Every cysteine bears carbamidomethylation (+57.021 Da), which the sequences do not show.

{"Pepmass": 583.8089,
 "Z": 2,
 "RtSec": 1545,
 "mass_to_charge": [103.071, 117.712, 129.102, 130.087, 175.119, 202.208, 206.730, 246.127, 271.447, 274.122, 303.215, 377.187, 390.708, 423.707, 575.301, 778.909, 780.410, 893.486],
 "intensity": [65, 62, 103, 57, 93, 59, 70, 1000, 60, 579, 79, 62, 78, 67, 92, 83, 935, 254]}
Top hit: CIIPNHEKR 0.99
Mods: only the fixed ones
Calculated mass: 1165.6026 Da
Precursor error: +0.5 ppm
Explained intensity: 84%
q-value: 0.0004
Observed mass: 1165.603 Da
Stretches of unproven order: C1-I2, P4-E7
What each peak is: y1 +R at 175.12, y2 +K at 303.22, y6 at 780.41, y6²⁺ at 390.71, y7 +I at 893.49, b2 +CI at 274.12, b7-H2O²⁺ at 423.71, a2 at 246.13, precursor-NH3²⁺ at 575.30

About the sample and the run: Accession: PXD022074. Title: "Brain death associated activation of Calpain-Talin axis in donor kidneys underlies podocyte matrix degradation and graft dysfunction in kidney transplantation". Sample: Homo sapiens. Recorded for this sample: run type: fraction series; material: kidney cortex biopsy, pooled; fraction: gel slice 05. The proteins had been digested by trypsin. What were the spectra measured on? Q Exactive HF.